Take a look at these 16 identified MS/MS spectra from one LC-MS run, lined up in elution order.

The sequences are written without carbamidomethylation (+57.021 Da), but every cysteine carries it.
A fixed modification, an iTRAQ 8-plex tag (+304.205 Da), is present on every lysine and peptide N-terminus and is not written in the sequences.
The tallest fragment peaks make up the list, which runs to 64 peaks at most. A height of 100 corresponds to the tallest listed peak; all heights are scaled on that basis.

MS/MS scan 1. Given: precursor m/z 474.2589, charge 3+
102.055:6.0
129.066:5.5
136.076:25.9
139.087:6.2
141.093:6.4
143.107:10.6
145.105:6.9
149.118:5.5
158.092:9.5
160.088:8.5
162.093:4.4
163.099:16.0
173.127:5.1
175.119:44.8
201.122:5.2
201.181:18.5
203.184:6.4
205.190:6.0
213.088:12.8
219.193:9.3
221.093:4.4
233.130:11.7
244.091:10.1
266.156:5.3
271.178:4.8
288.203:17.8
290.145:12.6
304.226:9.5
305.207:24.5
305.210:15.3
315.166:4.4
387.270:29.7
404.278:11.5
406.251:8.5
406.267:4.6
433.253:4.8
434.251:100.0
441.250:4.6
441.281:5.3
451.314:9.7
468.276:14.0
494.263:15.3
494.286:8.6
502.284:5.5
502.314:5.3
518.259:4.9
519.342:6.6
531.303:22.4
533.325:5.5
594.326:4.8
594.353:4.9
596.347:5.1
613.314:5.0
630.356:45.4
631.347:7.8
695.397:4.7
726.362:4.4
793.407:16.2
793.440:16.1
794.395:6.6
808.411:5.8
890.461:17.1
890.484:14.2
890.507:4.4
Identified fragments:
102.055 → imm E
129.066 → int. GA
136.076 → imm Y
158.092 → y1-NH3
175.119 → y1
221.093 → int. YG
244.091 → int. GAD
271.178 → y2-NH3
288.203 → y2
305.210 → intact tag
387.270 → y3
406.267 → a1
434.251 → b1
494.263 → y9++
531.303 → b2
630.356 → y6
793.407 → y7
890.484 → y8
Proposed peptides:
1. EPPYGADVLR 0.99
Molecular formula: C57[13C]7H101N16[15N]O19
Source protein: isoleucine--tRNA ligase (IARS2, A0ABI7W322)
Taxon: Felis catus

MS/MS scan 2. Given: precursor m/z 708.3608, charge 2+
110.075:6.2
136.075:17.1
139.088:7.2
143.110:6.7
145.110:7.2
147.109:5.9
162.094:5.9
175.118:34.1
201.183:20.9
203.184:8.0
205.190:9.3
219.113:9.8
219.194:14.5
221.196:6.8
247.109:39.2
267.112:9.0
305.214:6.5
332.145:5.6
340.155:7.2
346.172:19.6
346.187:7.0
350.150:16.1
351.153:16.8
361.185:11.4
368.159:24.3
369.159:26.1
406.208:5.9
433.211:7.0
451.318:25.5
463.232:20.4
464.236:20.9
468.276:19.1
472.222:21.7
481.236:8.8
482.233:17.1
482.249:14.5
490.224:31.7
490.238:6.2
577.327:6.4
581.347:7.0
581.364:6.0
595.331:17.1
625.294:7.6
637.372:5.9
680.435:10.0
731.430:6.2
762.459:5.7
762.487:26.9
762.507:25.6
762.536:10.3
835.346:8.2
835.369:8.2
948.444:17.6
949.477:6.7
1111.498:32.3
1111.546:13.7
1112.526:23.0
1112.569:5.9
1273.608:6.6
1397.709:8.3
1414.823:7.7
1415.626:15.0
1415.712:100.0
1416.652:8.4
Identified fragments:
136.075 → imm Y
175.118 → y1
305.214 → intact tag
361.185 → y3
468.276 → b1
472.222 → y4-H2O
490.224 → y4
581.364 → b2
680.435 → b3
835.369 → y7
948.444 → y8
1415.712 → parent
Proposed peptides:
1. YLVMDEADR 0.99
Molecular formula: C54[13C]7H98N15[15N]O20S
Source protein: RNA helicase (DDX47, A0ABI7Z9Z4)
Taxon: Felis catus

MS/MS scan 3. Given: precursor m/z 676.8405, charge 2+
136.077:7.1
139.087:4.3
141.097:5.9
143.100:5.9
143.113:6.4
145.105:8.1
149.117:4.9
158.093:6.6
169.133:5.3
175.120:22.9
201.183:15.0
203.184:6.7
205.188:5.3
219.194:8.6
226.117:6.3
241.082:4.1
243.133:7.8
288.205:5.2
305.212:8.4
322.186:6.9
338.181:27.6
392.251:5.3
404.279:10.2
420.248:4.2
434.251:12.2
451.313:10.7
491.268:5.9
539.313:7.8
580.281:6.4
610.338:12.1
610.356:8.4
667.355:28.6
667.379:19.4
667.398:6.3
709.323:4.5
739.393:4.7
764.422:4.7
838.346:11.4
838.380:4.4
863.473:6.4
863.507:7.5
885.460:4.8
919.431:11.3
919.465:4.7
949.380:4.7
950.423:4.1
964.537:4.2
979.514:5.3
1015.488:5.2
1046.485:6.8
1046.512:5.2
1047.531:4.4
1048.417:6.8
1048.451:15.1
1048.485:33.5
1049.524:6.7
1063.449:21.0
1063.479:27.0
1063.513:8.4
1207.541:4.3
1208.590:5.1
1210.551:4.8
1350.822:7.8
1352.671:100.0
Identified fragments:
136.077 → imm Y
158.093 → y1-NH3
175.120 → y1
305.212 → intact tag
338.181 → y2
434.251 → b1
491.268 → b2
610.356 → a3
739.393 → b4
919.431 → y7
1015.488 → b6
1352.671 → parent
Proposed peptides:
1. EGFTFEYR 0.99
Molecular formula: C56[13C]7H89N14[15N]O18
Source protein: CCR4-NOT transcription complex subunit 3 (CNOT3, A0ABI8ANE8)
Taxon: Felis catus

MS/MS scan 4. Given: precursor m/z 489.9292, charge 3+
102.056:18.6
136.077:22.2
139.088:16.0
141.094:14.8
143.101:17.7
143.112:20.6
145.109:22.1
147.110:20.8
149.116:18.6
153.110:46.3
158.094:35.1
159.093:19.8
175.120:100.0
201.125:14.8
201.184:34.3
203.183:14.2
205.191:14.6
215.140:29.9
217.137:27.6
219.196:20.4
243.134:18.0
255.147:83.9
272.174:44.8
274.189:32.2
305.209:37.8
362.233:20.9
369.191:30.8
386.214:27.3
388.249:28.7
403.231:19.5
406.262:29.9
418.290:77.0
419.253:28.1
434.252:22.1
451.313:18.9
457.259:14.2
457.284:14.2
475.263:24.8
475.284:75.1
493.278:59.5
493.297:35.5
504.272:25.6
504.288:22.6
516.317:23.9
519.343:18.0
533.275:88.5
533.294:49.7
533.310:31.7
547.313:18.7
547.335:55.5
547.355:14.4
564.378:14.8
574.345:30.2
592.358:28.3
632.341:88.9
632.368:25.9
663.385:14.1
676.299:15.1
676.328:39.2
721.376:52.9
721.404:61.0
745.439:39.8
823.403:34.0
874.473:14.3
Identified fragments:
102.056 → imm E
158.094 → y1-NH3
175.120 → y1
274.189 → y2
403.231 → y3
516.317 → y4
663.385 → y5
Proposed peptides:
1. VGDNDFLEVR 0.85
2. LEPFGDVTER picked at isotope +1 0.10
Molecular formula: C57[13C]7H102N17[15N]O21
Source protein: GTP-binding protein 1 (TP53RK, A0ABI7YKC2)
Taxon: Felis catus

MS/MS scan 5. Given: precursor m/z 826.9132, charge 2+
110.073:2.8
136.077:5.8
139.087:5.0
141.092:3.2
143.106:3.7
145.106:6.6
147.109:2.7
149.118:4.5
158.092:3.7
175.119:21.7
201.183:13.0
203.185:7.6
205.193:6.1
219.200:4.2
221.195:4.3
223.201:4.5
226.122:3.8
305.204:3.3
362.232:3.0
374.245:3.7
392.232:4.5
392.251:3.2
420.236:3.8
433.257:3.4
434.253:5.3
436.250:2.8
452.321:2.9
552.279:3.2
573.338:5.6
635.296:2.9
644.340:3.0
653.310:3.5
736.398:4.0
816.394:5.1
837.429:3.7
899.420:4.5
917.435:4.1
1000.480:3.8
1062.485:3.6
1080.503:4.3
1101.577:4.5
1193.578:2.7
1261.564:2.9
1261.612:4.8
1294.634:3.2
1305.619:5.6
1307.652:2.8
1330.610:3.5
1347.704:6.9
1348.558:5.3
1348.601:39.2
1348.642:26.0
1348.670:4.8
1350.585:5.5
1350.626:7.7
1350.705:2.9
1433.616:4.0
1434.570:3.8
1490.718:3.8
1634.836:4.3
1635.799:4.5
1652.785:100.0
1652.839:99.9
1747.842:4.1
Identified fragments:
136.077 → imm Y
158.092 → y1-NH3
175.119 → y1
392.251 → b1
552.279 → b2
573.338 → y5
736.398 → y6
816.394 → b4
899.420 → b5-H2O
917.435 → b5
1062.485 → b6-H2O
1080.503 → b6
1101.577 → y9
1193.578 → b7
1261.612 → y10
1652.839 → parent
Proposed peptides:
1. SCTYTYLLGDR 0.90
Molecular formula: C65[13C]7H113N18[15N]O23S
Source protein: Metallo-beta-lactamase domain-containing protein (ETHE1, A0ABI7Z1N7)
Taxon: Felis catus

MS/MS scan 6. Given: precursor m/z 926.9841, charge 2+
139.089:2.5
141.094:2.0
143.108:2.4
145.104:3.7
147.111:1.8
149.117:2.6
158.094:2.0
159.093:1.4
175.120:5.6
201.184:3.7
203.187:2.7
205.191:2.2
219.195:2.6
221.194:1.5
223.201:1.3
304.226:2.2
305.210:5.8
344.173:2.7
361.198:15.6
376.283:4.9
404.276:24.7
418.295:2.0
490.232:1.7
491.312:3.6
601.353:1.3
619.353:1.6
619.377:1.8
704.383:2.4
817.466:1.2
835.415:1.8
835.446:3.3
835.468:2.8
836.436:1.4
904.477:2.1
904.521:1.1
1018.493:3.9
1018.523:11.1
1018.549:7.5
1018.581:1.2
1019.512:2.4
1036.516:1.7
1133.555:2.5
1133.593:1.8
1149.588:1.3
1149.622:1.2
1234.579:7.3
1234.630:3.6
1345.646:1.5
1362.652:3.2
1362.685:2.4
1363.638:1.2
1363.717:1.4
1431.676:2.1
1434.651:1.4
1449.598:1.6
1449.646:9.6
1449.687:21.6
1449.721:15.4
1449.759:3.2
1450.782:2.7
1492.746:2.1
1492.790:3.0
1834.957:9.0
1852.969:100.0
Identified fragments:
158.094 → y1-NH3
159.093 → imm W
175.120 → y1
305.210 → intact tag
344.173 → y2-NH3
361.198 → y2
376.283 → a1
404.276 → b1
490.232 → y3
491.312 → b2
601.353 → b3-H2O
619.377 → b3
704.383 → y5
817.466 → y6
835.446 → b5
904.477 → y7
1018.523 → y8
1019.512 → b7-NH3
1036.516 → b7
1133.555 → y9
1149.588 → b8
1234.630 → y10
1345.646 → y11-NH3
1362.652 → y11
1363.717 → b10
1431.676 → y12-H2O
1449.687 → y12
1492.790 → b11
1852.969 → parent
Proposed peptides:
1. VSQTDNSITLEWR 0.99
Molecular formula: C73[13C]7H129N22[15N]O27
Source protein: Tenascin C (TNC, A0ABI7X4E5)
Taxon: Felis catus

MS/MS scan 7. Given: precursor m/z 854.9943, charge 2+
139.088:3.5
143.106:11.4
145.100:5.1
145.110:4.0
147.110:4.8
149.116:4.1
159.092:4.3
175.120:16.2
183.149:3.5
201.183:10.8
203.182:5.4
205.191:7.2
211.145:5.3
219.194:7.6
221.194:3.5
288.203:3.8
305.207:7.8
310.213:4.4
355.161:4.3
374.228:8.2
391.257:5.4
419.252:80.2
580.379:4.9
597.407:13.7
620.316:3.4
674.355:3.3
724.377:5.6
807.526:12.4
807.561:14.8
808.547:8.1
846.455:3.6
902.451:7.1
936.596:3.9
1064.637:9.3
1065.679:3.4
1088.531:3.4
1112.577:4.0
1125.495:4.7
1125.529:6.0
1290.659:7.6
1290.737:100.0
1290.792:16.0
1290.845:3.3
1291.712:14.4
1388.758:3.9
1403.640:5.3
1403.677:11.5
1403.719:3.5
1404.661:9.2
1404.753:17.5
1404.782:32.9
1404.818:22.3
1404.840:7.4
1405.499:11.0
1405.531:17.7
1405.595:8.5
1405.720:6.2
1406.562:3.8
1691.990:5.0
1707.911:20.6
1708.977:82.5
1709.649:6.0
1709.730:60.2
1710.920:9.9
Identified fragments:
175.120 → y1
288.203 → y2
310.213 → int. PLV
355.161 → int. PEQ
391.257 → a1
419.252 → b1
580.379 → y5-NH3
597.407 → y5
902.451 → b5
936.596 → y8
1064.637 → y9
1112.577 → b7
1290.737 → y11
1404.753 → b10-NH3
1708.977 → parent
Proposed peptides:
1. NPEQEPIPLVLR 0.99
Molecular formula: C70[13C]7H129N20[15N]O22
Source protein: Rho GTPase activating protein 1 (ARHGAP1, A0ABI7XR39)
Taxon: Felis catus

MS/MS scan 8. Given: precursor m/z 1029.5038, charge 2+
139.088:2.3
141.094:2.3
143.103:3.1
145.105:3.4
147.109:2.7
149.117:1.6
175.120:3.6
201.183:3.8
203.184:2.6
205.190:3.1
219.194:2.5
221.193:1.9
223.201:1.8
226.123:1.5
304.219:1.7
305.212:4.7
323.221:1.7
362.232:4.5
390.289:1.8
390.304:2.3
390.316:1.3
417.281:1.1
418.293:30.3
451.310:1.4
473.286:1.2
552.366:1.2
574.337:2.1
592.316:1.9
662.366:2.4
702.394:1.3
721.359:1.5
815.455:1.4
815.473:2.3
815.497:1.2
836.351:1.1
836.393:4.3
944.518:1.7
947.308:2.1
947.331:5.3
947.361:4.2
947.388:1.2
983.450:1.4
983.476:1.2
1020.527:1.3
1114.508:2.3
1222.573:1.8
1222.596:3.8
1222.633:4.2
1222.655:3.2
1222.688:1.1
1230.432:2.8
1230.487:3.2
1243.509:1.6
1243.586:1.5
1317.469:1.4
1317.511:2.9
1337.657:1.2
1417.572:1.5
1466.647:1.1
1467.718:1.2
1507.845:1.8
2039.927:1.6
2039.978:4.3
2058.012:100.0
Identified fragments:
175.120 → y1
305.212 → intact tag
362.232 → b1
473.286 → y4
574.337 → y5
592.316 → b3
702.394 → y6
721.359 → b4
815.473 → y7
836.393 → b5
944.518 → y8
983.450 → b6
1114.508 → b7
1222.633 → y10
1337.657 → y11
2058.012 → parent
Proposed peptides:
1. GTEEDFMELQTQGIR 0.90
Molecular formula: C80[13C]7H140N23[15N]O31S
Source protein: N-acetylated alpha-linked acidic dipeptidase like 1 (NAALADL1, A0ABI8AR90)
Taxon: Felis catus

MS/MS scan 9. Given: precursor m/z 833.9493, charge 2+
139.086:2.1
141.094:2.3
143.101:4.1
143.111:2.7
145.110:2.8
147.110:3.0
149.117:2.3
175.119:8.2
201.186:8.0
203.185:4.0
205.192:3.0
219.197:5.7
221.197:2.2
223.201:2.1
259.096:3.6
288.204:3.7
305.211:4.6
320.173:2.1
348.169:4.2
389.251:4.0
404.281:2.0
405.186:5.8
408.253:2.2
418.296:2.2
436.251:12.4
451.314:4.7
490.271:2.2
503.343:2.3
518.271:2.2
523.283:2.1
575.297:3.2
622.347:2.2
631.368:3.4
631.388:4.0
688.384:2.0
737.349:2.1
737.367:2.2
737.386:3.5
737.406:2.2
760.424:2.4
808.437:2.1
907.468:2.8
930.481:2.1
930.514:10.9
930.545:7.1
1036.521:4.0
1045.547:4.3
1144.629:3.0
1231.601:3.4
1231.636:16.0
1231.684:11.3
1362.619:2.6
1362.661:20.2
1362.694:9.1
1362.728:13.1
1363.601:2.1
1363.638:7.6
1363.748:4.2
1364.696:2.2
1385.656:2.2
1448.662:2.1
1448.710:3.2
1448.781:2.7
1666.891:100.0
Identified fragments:
175.119 → y1
288.204 → y2
305.211 → intact tag
389.251 → y3
408.253 → a1
436.251 → b1
523.283 → b2
622.347 → b3
631.368 → y5
737.386 → b4
760.424 → y6
907.468 → b6
930.514 → y8
1036.521 → b7
1045.547 → y9
1144.629 → y10
1231.636 → y11
1666.891 → parent
Proposed peptides:
1. MSVDAVEIETLR 0.99
Molecular formula: C64[13C]7H123N18[15N]O24S
Source protein: General transcription factor IIi (GTF2I, A0ABI7YDT9)
Taxon: Felis catus

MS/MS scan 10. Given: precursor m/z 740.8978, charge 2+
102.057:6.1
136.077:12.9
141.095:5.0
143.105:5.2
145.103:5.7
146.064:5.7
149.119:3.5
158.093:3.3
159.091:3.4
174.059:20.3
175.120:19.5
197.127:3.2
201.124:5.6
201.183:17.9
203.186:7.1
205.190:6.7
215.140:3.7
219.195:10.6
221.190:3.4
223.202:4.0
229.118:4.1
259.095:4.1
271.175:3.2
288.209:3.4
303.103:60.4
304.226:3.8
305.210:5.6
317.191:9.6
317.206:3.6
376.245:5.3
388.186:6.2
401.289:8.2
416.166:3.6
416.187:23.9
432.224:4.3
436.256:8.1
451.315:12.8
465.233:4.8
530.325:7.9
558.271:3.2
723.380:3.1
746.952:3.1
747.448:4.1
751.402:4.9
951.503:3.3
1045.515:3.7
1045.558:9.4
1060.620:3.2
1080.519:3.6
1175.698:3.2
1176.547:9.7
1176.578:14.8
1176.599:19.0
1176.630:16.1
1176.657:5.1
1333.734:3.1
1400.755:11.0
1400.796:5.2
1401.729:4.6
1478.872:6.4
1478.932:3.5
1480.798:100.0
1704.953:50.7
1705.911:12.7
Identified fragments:
102.057 → imm E
158.093 → y1-NH3
175.120 → y1
271.175 → y2-NH3
288.209 → y2
376.245 → b1
401.289 → y3
1080.519 → b7
1480.798 → parent
Proposed peptides:
1. AEMELSDLIR 0.90
Molecular formula: C56[13C]7H109N16[15N]O21S
Source protein: Polycystin-2 (PKD2, A0ABI7YKH0)
Taxon: Felis catus

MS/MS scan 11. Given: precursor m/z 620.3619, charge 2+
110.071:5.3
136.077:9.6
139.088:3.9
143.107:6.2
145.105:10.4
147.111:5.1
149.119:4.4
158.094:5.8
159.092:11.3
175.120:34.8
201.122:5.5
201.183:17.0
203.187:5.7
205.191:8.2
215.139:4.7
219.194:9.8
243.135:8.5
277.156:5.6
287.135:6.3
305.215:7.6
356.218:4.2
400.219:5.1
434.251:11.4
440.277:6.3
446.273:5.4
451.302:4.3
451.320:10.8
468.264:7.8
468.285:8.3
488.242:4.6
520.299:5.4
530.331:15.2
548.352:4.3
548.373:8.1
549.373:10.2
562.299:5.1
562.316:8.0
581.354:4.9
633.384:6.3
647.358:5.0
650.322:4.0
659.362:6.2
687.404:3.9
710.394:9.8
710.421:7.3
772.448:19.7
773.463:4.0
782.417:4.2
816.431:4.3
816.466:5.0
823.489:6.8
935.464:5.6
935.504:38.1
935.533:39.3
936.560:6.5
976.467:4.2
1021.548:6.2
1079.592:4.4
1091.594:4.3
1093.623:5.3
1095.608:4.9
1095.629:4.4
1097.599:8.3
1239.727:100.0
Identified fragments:
136.077 → imm Y
158.094 → y1-NH3
175.120 → y1
287.135 → y2-NH3
400.219 → y3-NH3
440.277 → a1
468.285 → b1
530.331 → y4
581.354 → b2
659.362 → y5
710.394 → b3
772.448 → y6
823.489 → b4
936.560 → b5
Proposed peptides:
1. YLELLER 0.99
Molecular formula: C50[13C]7H94N13[15N]O16
Source protein: Clustered mitochondria protein homolog (CLUH, A0ABI8AGX8)
Taxon: Felis catus

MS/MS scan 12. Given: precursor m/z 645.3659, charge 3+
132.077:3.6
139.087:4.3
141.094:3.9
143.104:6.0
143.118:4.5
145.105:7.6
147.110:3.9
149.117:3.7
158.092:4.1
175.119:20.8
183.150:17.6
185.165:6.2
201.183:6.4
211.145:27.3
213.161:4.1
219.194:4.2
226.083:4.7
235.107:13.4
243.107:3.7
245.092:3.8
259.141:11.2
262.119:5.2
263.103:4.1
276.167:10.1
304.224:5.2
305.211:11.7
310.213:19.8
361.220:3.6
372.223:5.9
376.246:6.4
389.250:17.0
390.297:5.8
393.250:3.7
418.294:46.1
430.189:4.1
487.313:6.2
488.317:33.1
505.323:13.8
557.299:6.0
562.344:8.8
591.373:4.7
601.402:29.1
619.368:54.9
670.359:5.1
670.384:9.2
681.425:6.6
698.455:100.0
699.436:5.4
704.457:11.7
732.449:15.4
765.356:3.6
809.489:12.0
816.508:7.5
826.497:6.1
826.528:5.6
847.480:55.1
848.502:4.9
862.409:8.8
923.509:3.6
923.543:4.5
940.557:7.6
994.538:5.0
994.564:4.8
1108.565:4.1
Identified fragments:
158.092 → y1-NH3
175.119 → y1
183.150 → int. PL-CO
185.165 → int. LV-CO
211.145 → int. PL
213.161 → int. LV
235.107 → int. DF-CO
243.107 → int. NQ
259.141 → y2-NH3
262.119 → int. FN
263.103 → int. DF
276.167 → y2
305.211 → intact tag
310.213 → int. PLV
372.223 → y3-NH3
389.250 → y3
390.297 → a1
418.294 → b1
487.313 → b2-H2O
488.317 → y4
505.323 → b2
562.344 → b3
591.373 → a4
601.402 → y5
619.368 → b4
681.425 → y6-NH3
698.455 → y6
704.457 → a5
732.449 → b5
809.489 → y7-NH3
826.528 → y7
847.480 → b6
923.543 → y8-NH3
940.557 → y8
994.564 → b7
Proposed peptides:
1. LSGGIDFNQPLVITR 0.99
Molecular formula: C80[13C]7H144N23[15N]O25
Source protein: PDZ and LIM domain protein 3 (PDLIM3, A0ABI7X2V7)
Taxon: Felis catus

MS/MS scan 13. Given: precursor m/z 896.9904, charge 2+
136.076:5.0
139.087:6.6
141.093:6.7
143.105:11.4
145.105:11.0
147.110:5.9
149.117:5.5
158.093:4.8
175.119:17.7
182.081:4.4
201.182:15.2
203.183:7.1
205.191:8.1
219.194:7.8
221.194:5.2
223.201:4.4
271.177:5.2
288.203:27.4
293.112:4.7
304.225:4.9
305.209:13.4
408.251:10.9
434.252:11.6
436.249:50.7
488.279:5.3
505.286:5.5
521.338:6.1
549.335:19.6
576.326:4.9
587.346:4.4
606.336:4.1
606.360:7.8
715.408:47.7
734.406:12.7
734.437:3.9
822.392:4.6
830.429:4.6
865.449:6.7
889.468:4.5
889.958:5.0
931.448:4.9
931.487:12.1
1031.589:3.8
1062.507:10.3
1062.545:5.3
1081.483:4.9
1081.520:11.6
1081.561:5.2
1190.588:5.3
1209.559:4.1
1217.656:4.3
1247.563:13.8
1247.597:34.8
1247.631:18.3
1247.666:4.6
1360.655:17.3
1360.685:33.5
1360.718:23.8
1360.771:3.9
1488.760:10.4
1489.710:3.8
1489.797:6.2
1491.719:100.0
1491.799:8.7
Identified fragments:
158.093 → y1-NH3
175.119 → y1
305.209 → intact tag
434.252 → b1
505.286 → b2
576.326 → b3
830.429 → y8-NH3
1031.589 → y10
1217.656 → y11
Proposed peptides:
1. EAAWAISNLTISGR 0.90
Molecular formula: C72[13C]7H129N22[15N]O24

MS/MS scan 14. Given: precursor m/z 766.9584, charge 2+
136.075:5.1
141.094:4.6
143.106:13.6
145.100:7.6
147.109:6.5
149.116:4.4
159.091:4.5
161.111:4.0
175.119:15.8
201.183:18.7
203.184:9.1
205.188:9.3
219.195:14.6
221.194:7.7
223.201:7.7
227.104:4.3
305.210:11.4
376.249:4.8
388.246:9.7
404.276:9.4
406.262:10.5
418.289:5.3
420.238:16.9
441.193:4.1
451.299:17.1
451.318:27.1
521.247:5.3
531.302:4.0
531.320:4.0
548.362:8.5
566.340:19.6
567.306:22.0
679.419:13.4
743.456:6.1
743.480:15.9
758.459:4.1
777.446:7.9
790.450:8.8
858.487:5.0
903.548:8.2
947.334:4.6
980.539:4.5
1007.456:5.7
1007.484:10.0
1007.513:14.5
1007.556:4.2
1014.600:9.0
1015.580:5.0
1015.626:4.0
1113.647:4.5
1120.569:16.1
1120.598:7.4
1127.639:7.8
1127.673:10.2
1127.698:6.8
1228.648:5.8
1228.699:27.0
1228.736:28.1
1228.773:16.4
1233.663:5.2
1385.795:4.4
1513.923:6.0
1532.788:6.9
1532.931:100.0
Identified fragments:
175.119 → y1
305.210 → intact tag
406.262 → b1
531.320 → y5
548.362 → a3
743.480 → y7
758.459 → parent-NH3++
790.450 → b5
858.487 → y8
903.548 → b6
1014.600 → y10
1127.673 → y11
1532.931 → parent
Proposed peptides:
1. TLGVDLVALATR 0.90
Molecular formula: C61[13C]7H121N18[15N]O20
Source protein: Dihydroorotase (CAD, A0ABI7X9Q7)
Taxon: Felis catus

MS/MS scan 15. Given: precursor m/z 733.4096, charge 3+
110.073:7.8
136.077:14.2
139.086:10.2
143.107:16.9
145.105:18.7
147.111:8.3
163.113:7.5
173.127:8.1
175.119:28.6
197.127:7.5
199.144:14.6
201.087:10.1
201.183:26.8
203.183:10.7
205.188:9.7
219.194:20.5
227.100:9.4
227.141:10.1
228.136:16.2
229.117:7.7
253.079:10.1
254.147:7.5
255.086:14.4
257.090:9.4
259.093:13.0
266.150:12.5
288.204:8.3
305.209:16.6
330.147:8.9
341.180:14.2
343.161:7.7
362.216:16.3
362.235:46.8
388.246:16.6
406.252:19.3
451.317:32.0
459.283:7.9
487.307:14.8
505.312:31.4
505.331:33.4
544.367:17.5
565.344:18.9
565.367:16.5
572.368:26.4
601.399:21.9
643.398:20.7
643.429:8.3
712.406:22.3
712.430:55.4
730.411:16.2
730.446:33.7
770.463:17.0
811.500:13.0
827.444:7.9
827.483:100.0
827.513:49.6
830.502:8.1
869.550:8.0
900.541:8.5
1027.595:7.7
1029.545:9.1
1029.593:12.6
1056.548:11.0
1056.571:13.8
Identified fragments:
175.119 → y1
288.204 → y2
343.161 → int. LND
362.235 → b1
459.283 → b2
544.367 → a3
572.368 → b3
601.399 → y5
643.398 → b4
712.430 → b5-H2O
730.446 → b5
811.500 → b6-H2O
827.513 → y7
900.541 → b7
1029.593 → b8
1056.571 → y9
Proposed peptides:
1. GPIASVAELNDPESILLR 0.99
Molecular formula: C90[13C]7H164N25[15N]O31
Source protein: Endoglin (ENG, A0ABI8ALR9)
Taxon: Felis catus

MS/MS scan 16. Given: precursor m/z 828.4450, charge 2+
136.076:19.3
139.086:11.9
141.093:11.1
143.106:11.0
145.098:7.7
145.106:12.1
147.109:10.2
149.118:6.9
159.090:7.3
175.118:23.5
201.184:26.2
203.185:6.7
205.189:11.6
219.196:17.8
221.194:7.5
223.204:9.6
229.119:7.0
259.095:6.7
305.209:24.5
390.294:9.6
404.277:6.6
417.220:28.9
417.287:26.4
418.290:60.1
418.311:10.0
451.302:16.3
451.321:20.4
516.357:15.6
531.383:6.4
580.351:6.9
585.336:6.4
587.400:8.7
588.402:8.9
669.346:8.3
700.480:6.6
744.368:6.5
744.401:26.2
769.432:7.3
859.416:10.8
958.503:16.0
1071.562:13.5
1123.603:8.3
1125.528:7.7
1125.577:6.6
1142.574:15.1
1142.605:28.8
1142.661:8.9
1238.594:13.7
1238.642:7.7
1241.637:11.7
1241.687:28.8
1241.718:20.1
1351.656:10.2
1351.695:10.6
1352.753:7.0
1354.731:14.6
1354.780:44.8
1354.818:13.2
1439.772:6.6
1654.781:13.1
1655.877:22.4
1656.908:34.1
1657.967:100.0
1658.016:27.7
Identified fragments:
175.118 → y1
418.290 → b1
531.383 → b2
1125.528 → y9
1238.594 → y10
1352.753 → b9
Proposed peptides:
1. ILAEFEMTLER 0.90
Molecular formula: C67[13C]7H122N17[15N]O22S
Source protein: SH3 domain binding protein 1 (SH3BP1, A0ABI8A0Z6)
Taxon: Felis catus

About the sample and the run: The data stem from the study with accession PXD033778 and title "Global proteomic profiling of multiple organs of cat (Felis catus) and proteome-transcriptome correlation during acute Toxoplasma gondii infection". Source organism: Felis catus. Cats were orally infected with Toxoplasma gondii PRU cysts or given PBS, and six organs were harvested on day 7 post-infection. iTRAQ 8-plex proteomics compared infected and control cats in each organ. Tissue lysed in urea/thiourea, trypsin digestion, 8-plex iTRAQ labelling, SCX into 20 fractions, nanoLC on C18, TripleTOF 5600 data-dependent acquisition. Experimental condition: time: 7 days post-infection. The protease used was trypsin. Instrument | TripleTOF 5600.